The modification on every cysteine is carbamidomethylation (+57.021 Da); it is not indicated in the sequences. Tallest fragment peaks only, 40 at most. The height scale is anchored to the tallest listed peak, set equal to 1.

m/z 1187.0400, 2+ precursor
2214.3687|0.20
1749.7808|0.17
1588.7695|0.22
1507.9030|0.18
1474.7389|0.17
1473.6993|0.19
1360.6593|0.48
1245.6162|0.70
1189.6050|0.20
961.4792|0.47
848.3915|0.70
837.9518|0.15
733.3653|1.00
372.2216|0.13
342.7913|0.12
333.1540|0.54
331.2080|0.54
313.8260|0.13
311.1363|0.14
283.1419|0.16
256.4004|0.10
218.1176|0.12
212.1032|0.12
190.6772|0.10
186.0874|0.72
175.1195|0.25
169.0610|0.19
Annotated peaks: y1 = 175.1195, y3 = 331.2080, y6 = 733.3653, y7 = 848.3915, y8 = 961.4792, y11 = 1245.6162, y12 = 1360.6593, y14 = 1588.7695, b2 = 186.0874, b3 = 333.1540, b2-17 = 169.0610
Top candidate: GQFYQCDLDGNLLDSWEGVR selected as M+1 (90%)
Modified residues: only the fixed ones | Theoretical neutral mass: 2371.0539 Da | Explained intensity: 71% | Neutral mass: 2372.065 Da (M+1 peak) | Residues the ladder does not order: G1-Q2, Y4-C6, D7-L8, G10-L12, S15-E17, G18-V19

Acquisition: The sample was sourced from Homo sapiens. The sample: material: colon mucosa biopsy (sigmoid); clinical group: healthy control; method: nanoLC C18, Q Exactive Plus, positive DDA, label-free. Proteolytic enzyme: trypsin. MS/MS fragmentation: HCD.